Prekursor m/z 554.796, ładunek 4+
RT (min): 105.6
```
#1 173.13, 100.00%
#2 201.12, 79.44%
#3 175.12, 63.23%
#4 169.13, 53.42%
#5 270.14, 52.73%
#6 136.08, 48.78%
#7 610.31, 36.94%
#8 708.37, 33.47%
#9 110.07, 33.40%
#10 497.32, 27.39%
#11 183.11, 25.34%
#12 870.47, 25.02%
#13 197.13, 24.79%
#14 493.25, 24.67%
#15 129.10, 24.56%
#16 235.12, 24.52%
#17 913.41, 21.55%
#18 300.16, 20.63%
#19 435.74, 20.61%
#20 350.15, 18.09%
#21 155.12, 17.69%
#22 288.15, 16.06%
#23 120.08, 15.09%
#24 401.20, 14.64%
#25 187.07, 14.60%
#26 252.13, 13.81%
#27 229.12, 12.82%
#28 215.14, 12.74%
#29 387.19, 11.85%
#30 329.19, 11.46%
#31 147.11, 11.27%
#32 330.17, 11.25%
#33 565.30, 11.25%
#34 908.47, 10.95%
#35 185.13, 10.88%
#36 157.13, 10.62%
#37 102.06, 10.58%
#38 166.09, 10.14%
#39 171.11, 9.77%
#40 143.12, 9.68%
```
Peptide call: ISSIADITPVPHN[Deamidated]GC[Carbamidomethyl]RPPKR, 90%
Modified residues: deamidation on N13 and carbamidomethylation on C15
Formula: C95H158N30O29S
Calculated mass: 2215.1532 Da
Backbone bonds with an ion: 9 of 19
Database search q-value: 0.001
Observed mass: 2215.155 Da
Residues whose order the peaks leave open: I1-S2, A5-T8, P9-V10, P11-H12, G14-R16, P17-K19
Interpreted peaks:
imm H 110.07
internal IA-28 157.13
internal PV-28 169.13
a2 173.13
y1 175.12
b2-18 183.11
internal IA 185.13
internal AD 187.07
internal PV 197.13
b2 201.12
internal IT 215.14
internal DI 229.12
internal PH 235.12
b3-18 270.14
b3 288.15
internal IAD 300.16
internal DIT 330.17
internal PHN[Deamidated] 350.15
internal SIAD 387.19
internal ADIT 401.20
y7^2 435.74
y8^2 493.25
y4 497.32
y10^2 610.31
y12^2 708.37
y7 870.47
y16^2 908.47

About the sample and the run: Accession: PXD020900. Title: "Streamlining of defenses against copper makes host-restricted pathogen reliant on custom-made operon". The sample material stems from Bordetella bronchiseptica. Experimental condition: material: cells; medium: Stainer-Scholte medium. Protease for the digest: trypsin. The instrument in this experiment was Q Exactive.